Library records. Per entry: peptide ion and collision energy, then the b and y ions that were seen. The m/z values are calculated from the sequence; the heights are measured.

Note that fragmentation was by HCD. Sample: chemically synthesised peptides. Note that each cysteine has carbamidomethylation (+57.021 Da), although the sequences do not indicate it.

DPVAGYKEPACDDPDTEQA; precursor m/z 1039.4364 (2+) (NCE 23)
* 213.087 -> 11 = b2
* 218.114 -> 52 = y2
* 312.155 -> 41 = b3
* 347.156 -> 19 = y3
* 383.193 -> 53 = b4
* 440.214 -> 24 = b5
* 448.204 -> 15 = y4
* 563.231 -> 1 = y5
* 603.277 -> 39 = b6
* 652.285 -> 1 = b12^2
* 660.284 -> 94 = y6
* 709.798 -> 5 = b13^2
* 731.372 -> 21 = b7
* 758.325 -> 4 = b14^2
* 775.310 -> 19 = y7
* 815.838 -> 9 = b15^2
* 819.833 -> 3 = y14^2
* 848.344 -> 11 = y15^2
* 860.415 -> 74 = b8
* 866.362 -> 30 = b16^2
* 883.862 -> 25 = y16^2
* 890.337 -> 7 = y8
* 930.883 -> 65 = b17^2
* 933.397 -> 7 = y17^2
* 957.468 -> 3 = b9
* 981.923 -> 9 = y18^2
* 994.913 -> 100 = b18^2
* 1028.505 -> 29 = b10
* 1050.368 -> 17 = y9
* 1121.405 -> 3 = y10
* 1188.535 -> 16 = b11
* 1218.458 -> 43 = y11
* 1303.562 -> 24 = b12
* 1347.500 -> 12 = y12
* 1418.589 -> 60 = b13
* 1475.595 -> 10 = y13
* 1515.642 -> 2 = b14
* 1630.669 -> 12 = b15
* 1638.659 -> 5 = y14
* 1695.680 -> 18 = y15
* 1731.717 -> 10 = b16
* 1766.717 -> 9 = y16
* 1860.759 -> 13 = b17

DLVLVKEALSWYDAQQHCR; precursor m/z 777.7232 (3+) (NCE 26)
* 175.119 -> 17 = y1
* 229.118 -> 50 = b2
* 328.187 -> 67 = b3
* 335.150 -> 25 = y2
* 400.185 -> 33 = y6^2
* 441.271 -> 58 = b4
* 457.698 -> 8 = y7^2
* 472.209 -> 25 = y3
* 539.230 -> 8 = y8^2
* 540.339 -> 17 = b5
* 600.267 -> 25 = y4
* 675.786 -> 17 = y10^2
* 728.326 -> 17 = y5
* 767.846 -> 25 = y12^2
* 799.363 -> 17 = y6
* 832.368 -> 42 = y13^2
* 868.514 -> 8 = b8
* 896.415 -> 100 = y14^2
* 914.390 -> 42 = y7
* 945.949 -> 67 = y15^2
* 981.598 -> 8 = b9
* 999.010 -> 17 = b17^2
* 1002.491 -> 75 = y16^2
* 1052.026 -> 33 = y17^2
* 1068.630 -> 17 = b10
* 1077.453 -> 25 = y8
* 1263.532 -> 8 = y9

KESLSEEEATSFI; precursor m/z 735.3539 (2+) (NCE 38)
* 132.102 -> 41 = y1
* 258.145 -> 23 = b2
* 279.170 -> 100 = y2
* 345.177 -> 18 = b3
* 366.202 -> 2 = y3
* 402.193 -> 5 = b7^2
* 458.261 -> 23 = b4
* 466.714 -> 5 = b8^2
* 502.233 -> 1 = b9^2
* 545.293 -> 15 = b5
* 552.756 -> 2 = b10^2
* 674.336 -> 33 = b6
* 803.378 -> 45 = b7
* 932.421 -> 53 = b8
* 1003.458 -> 20 = b9
* 1104.505 -> 4 = b10
* 1191.538 -> 4 = b11

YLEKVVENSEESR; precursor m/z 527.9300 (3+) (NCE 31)
* 175.119 -> 16 = y1
* 262.151 -> 67 = y2
* 277.155 -> 57 = b2
* 304.138 -> 9 = y5^2
* 391.194 -> 91 = y3
* 406.197 -> 12 = b3
* 520.236 -> 81 = y4
* 534.292 -> 9 = b4
* 588.796 -> 36 = y10^2
* 607.268 -> 100 = y5
* 633.361 -> 37 = b5
* 653.318 -> 84 = y11^2
* 709.860 -> 50 = y12^2
* 721.311 -> 97 = y6
* 732.429 -> 21 = b6
* 850.354 -> 68 = y7
* 861.472 -> 26 = b7
* 949.422 -> 84 = y8
* 975.515 -> 3 = b8
* 1048.491 -> 54 = y9
* 1176.585 -> 3 = y10

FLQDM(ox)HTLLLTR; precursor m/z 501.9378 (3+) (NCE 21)
* 261.160 -> 23 = b2
* 276.167 -> 1 = y2
* 389.218 -> 1 = b3
* 389.251 -> 3 = y3
* 427.266 -> 2 = y7^2
* 445.197 -> 4 = b7^2
* 500.784 -> 12 = y8^2
* 504.245 -> 3 = b4
* 558.298 -> 22 = y9^2
* 614.823 -> 5 = b10^2
* 615.419 -> 4 = y5
* 622.327 -> 100 = y10^2
* 678.869 -> 25 = y11^2
* 716.466 -> 3 = y6